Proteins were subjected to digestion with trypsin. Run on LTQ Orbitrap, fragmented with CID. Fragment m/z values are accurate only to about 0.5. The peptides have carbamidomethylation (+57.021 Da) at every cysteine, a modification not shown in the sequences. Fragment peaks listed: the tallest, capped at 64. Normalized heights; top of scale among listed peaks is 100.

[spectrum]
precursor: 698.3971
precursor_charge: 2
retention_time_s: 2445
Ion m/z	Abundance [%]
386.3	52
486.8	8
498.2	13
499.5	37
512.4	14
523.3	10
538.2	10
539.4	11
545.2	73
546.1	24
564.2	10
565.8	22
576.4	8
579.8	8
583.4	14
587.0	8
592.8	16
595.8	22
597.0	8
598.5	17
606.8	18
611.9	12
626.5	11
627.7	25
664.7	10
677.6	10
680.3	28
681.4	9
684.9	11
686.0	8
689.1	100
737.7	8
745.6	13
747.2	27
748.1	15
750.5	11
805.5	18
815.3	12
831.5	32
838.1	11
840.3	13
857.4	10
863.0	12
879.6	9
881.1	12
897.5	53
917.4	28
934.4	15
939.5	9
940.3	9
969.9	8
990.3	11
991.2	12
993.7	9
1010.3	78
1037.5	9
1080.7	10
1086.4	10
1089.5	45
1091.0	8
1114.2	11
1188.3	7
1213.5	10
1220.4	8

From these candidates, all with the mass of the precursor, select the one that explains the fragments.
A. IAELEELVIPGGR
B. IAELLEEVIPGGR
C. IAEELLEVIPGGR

A

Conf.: 0.99
Explained peaks: 386.3 [y4] | 499.5 [y5] | 598.5 [y6] | 689.1 [precursor-H2O^2] | 879.6 [b8-H2O] | 897.5 [b8]